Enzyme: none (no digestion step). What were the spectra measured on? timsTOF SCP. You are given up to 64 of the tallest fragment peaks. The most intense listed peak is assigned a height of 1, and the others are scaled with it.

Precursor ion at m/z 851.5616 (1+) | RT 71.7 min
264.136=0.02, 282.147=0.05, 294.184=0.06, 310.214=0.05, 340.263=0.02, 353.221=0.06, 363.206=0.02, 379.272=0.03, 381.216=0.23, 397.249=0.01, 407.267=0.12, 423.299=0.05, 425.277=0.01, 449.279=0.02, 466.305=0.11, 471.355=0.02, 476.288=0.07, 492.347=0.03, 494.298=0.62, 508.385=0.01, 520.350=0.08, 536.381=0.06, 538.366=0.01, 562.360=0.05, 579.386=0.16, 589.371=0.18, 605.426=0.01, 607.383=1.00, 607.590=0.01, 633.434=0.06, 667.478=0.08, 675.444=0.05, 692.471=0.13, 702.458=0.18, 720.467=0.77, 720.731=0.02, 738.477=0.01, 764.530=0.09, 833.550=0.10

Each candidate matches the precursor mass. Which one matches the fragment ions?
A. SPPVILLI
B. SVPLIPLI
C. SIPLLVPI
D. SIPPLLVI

Choose A, SPPVILLI. A count of matched b and y ions gives 8 for A, 4 for B, 2 for C and 2 for D.

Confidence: 99%
Peak assignments:
mz,ion
471.355,y4
667.478,y6
764.530,y7
282.147,b3
381.216,b4
494.298,b5
607.383,b6
720.467,b7
340.263,y3-18
363.206,b4-18
476.288,b5-18
589.371,b6-18
702.458,b7-18
353.221,a4
466.305,a5
579.386,a6
692.471,a7
833.550,p-18
294.184,int. PPV
310.214,int. PVI
407.267,int. PPVI
423.299,int. PVIL
520.350,int. PPVIL
536.381,int. PVILL
633.434,int. PPVILL